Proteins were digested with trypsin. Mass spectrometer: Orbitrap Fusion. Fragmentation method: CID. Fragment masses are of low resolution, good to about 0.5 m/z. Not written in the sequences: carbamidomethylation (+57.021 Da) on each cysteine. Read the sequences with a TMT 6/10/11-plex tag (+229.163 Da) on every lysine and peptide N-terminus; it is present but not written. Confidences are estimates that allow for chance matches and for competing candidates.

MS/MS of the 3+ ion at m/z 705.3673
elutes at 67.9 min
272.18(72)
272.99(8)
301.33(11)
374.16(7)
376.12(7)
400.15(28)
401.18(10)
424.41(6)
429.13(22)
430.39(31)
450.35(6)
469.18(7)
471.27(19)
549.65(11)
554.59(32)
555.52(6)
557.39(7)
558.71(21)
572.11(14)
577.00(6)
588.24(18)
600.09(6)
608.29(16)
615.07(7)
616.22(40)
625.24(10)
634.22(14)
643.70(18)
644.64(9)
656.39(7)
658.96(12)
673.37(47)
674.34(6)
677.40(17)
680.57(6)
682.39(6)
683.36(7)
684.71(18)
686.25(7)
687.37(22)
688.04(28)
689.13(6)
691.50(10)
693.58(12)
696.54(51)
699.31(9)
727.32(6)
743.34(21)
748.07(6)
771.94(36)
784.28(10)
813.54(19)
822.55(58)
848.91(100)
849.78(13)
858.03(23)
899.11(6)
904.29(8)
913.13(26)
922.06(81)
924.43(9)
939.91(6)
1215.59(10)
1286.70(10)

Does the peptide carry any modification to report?
Yes, the peptide carries oxidation on M8.

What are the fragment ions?
272.18 y2, 400.15 y3, 450.35 y8^2, 686.25 y12^2, 656.39 b4, 743.34 b5, 558.71 b8^2, 1215.59 b9, 608.29 b9^2, 1286.70 b10, 643.70 b10^2, 771.94 b12^2, 858.03 b14^2, 922.06 b15^2, 682.39 y6-H2O, 683.36 y6-NH3, 677.40 y12-H2O^2, 549.65 b8-H2O^2, 848.91 b14-H2O^2, 913.13 b15-H2O^2, 471.27 y4 or b2, 813.54 b13-H2O^2 or y15-H2O^2, 822.55 y15^2 or b13^2, 401.18 y3 isotope

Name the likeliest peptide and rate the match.
LQQGSPEM[Oxidation]VAQQTAQPR [99%]

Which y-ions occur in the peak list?
y2, y3, y8 and y12.

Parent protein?
Enhancer of rudimentary (PAPYR_3460, A0ABQ8URT9), residues 50 to 66.

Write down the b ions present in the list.
b4, b5, b8, b9, b10, b12, b14 and b15.

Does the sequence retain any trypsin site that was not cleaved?
No.